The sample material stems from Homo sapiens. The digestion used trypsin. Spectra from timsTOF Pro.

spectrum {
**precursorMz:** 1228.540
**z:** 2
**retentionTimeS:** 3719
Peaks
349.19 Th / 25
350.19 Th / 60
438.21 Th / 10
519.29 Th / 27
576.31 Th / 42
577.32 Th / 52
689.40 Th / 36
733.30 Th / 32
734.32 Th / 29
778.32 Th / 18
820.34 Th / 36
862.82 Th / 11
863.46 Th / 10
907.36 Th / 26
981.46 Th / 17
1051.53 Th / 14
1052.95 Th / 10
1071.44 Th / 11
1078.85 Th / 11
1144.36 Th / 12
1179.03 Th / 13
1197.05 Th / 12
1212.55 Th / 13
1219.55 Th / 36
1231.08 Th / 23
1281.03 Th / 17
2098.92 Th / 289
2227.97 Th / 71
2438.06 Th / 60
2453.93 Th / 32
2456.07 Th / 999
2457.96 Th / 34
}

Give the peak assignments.
mz,ion
349.19,y3+ +SSR
519.29,y5+ +GI
576.31,y6+ +G
689.40,y7+ +I
863.46,y9+ +SS
1051.53,y11+ +ST
2098.92,y20+
2227.97,y21+ +E
733.30,b6+
820.34,b7+ +S
907.36,b8+ +S
1219.55,p-H2O++
2456.07,p+

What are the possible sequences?
DLEPDYSSYM(+15.99)TSSTSSIGGISSR, very high

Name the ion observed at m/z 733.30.
m/z 733.30 is b6+: the first 6 residues (DLEPDY), charge 1+.

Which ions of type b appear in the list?
b6, b7 and b8.

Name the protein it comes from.
Protein piccolo (PCLO, Q9Y6V0), residues 4211 to 4233.

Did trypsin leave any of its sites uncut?
No site was missed.